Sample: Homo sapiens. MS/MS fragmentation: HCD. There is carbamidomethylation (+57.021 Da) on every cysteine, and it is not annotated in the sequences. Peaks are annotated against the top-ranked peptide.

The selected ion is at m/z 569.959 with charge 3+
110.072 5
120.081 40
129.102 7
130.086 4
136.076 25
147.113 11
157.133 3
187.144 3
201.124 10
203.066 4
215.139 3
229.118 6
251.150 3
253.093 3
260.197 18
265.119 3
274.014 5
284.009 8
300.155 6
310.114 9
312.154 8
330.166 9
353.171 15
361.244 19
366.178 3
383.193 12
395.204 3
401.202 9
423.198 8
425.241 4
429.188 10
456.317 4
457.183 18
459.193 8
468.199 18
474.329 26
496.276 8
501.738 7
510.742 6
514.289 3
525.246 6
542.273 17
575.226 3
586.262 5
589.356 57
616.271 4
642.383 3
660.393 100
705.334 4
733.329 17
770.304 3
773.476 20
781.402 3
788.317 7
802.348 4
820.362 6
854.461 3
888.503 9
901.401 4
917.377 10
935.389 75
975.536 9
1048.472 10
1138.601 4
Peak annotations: 147.11 is y1, 260.20 is y2, 361.24 is y3, 474.33 is y4, 589.36 is y5, 660.39 is y6, 773.48 is y7, 888.50 is y8, 975.54 is y9, 1138.60 is y10, 457.18 is b4, 733.33 is b6, 820.36 is b7, 935.39 is b8, 468.20 is b8++, 1048.47 is b9, 129.10 is y1-H2O, 130.09 is y1-NH3, 456.32 is y4-H2O, 642.38 is y6-H2O, 802.35 is b7-H2O, 917.38 is b8-H2O, 459.19 is b8-H2O++, 429.19 is a4, 705.33 is a6, 187.14 is internal-LT-CO, 201.12 is internal-DL-CO, 203.07 is internal-SD, 215.14 is internal-LT, 229.12 is internal-DL, 251.15 is internal-HI, 253.09 is internal-DH, 300.16 is internal-DLA, 310.11 is internal-GDH, 312.15 is internal-DLT-H2O, 330.17 is internal-DLT, 366.18 is internal-DHI, 401.20 is internal-ADLT, 423.20 is internal-GDHI, 110.07 is immonium H, 120.08 is immonium F, 136.08 is immonium Y
Top hit: FGDHIYSDLADLTLK
Conf.: 99%
Calculated monoisotopic mass: 1706.8516 Da
Protein's organism: Homo sapiens
Measured neutral mass: 1706.855 Da